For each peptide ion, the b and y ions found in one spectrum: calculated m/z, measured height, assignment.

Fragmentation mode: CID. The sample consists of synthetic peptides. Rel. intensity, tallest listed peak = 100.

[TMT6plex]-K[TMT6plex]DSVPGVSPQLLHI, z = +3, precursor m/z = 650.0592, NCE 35
269.161: 32% y2
294.218: 2% b1^2
351.731: 41% b2^2
382.245: 6% y3
395.247: 25% b3^2
404.240: 1% y7^2
444.781: 55% b4^2
453.774: 1% y8^2
493.308: 4% b5^2
495.329: 4% y4
521.818: 9% b6^2
530.811: 5% y10^2
571.353: 24% b7^2
580.345: 4% y11^2
587.428: 11% b1
614.869: 38% b8^2
663.395: 2% b9^2
702.455: 8% b2
720.440: 9% y6
727.424: 76% b10^2
783.966: 85% b11^2
789.487: 4% b3
807.472: 5% y7
840.508: 100% b12^2
888.555: 31% b4
906.541: 1% y8
909.038: 1% b13^2
963.562: 2% y9
1042.630: 1% b6
1060.615: 22% y10
1141.698: 14% b7
1228.730: 8% b8
1246.715: 5% y12

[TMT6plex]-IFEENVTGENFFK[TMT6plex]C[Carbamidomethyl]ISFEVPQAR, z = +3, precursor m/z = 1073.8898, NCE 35
343.254: 10% b1
471.267: 31% y4
490.323: 8% b2
523.785: 3% y9^2
570.336: 32% y5
619.365: 17% b3
699.378: 10% y6
748.408: 19% b4
782.429: 10% y11^2
846.447: 17% y7
855.964: 18% y12^2
862.451: 24% b5
929.498: 14% y13^2
933.479: 36% y8
961.519: 25% b6
986.519: 28% y14^2
1007.538: 35% b13^2
1046.563: 83% y9
1051.041: 17% y15^2
1062.567: 14% b7
1079.551: 7% y16^2
1087.553: 15% b14^2
1119.588: 6% b8
1130.075: 19% y17^2
1144.095: 24% b15^2
1179.609: 11% y18^2
1187.611: 18% b16^2
1206.594: 22% y10
1236.631: 26% y19^2
1248.631: 18% b9
1261.146: 12% b17^2
1301.152: 36% y20^2
1325.667: 100% b18^2
1362.674: 11% b10
1365.673: 18% y21^2
1375.201: 74% b19^2
1423.727: 7% b20^2
1439.208: 94% y22^2
1487.757: 10% b21^2
1509.742: 7% b11
1523.275: 11% b22^2
1563.851: 8% y11
1656.811: 4% b12
1710.920: 4% y12
1857.988: 3% y13
1972.031: 3% y14

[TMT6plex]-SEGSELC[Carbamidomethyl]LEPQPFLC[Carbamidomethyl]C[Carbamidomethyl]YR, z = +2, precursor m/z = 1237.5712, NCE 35
446.245: 16% b2
498.213: 6% y3
503.266: 7% b3
590.298: 17% b4
658.244: 15% y4
685.305: 8% y10^2
719.341: 64% b5
741.847: 1% y11^2
771.328: 12% y5
832.425: 54% b6
918.396: 6% y6
986.442: 3% y15^2
992.456: 82% b7
1014.952: 20% y16^2
1015.449: 100% y7
1079.474: 2% y17^2
1105.540: 75% b8
1143.507: 10% y8
1240.560: 39% y9
1331.635: 6% b10
1369.603: 49% y10
1459.694: 46% b11
1482.687: 27% y11
1556.746: 1% b12
1642.717: 34% y12
1703.815: 6% b13
1755.802: 24% y13
1816.899: 7% b14
1884.844: 6% y14
1971.876: 3% y15
1976.930: 2% b15

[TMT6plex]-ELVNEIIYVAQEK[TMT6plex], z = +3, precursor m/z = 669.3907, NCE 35
317.192: 4% y3^2
352.711: 2% y4^2
359.213: 2% b1
376.276: 100% y1
402.245: 7% y5^2
472.297: 2% b2
483.777: 11% y6^2
505.318: 70% y2
540.319: 7% y7^2
571.365: 7% b3
633.377: 78% y3
661.382: 11% y9^2
685.408: 2% b4
704.414: 61% y4
718.403: 2% y10^2
767.938: 2% y11^2
803.482: 17% y5
814.451: 15% b5
824.480: 2% y12^2
927.535: 33% b6
966.546: 11% y6
1040.619: 35% b7
1203.682: 11% b8
1302.751: 7% b9
1373.788: 4% b10

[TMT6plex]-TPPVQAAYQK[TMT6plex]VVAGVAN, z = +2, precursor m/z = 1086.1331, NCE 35
331.218: 9% b1
624.392: 5% b4
752.450: 7% b5
771.956: 21% b10^2
821.490: 29% b11^2
823.488: 7% b6
871.024: 73% b12^2
872.501: 2% y15^2
894.525: 7% b7
906.543: 63% b13^2
921.028: 69% y16^2
935.054: 55% b14^2
984.588: 100% b15^2
986.620: 8% y8
1020.106: 81% b16^2
1057.588: 5% b8
1114.678: 2% y9
1185.646: 5% b9
1277.741: 3% y10
1348.779: 4% y11
1419.816: 4% y12
1542.904: 2% b10
1547.874: 3% y13
1641.973: 2% b11
1741.041: 1% b12
1743.995: 1% y15
1812.078: 1% b13
1841.048: 13% y16

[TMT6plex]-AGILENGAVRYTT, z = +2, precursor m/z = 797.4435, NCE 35
301.207: 14% b1
358.229: 23% b2
384.177: 1% y3
471.313: 39% b3
540.278: 9% y4
584.397: 32% b4
605.859: 66% b10^2
639.346: 5% y5
687.391: 23% b11^2
710.383: 4% y6
713.440: 54% b5
737.914: 100% b12^2
767.405: 70% y7
827.482: 12% b6
881.448: 43% y8
884.504: 12% b7
955.541: 30% b8
1010.490: 19% y9
1054.609: 23% b9
1123.574: 32% y10
1236.658: 5% y11
1293.680: 20% y12

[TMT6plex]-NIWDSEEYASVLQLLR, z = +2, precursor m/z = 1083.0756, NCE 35
344.213: 9% b1
401.287: 3% y3
457.297: 15% b2
529.346: 3% y4
642.430: 8% y5
643.377: 8% b3
660.862: 1% y11^2
741.498: 12% y6
758.403: 77% b4
828.530: 12% y7
845.435: 5% b5
854.931: 3% y14^2
899.567: 15% y8
974.478: 14% b6
1062.631: 20% y9
1103.521: 16% b7
1191.673: 18% y10
1266.584: 12% b8
1320.716: 7% y11
1337.621: 14% b9
1407.748: 100% y12
1424.653: 5% b10
1522.775: 23% y13
1523.722: 8% b11
1636.806: 8% b12
1708.854: 39% y14
1764.864: 4% b13
1821.938: 11% y15
1877.948: 4% b14
1991.032: 5% b15

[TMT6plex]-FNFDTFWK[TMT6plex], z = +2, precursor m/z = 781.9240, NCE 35
376.276: 19% y1
377.239: 11% b1
463.253: 4% y5^2
491.282: 13% b2
562.355: 21% y2
638.350: 10% b3
709.423: 11% y3
753.377: 100% b4
810.471: 87% y4
854.425: 8% b5
925.498: 18% y5
1001.493: 12% b6
1072.567: 13% y6
1186.609: 18% y7
1187.572: 20% b7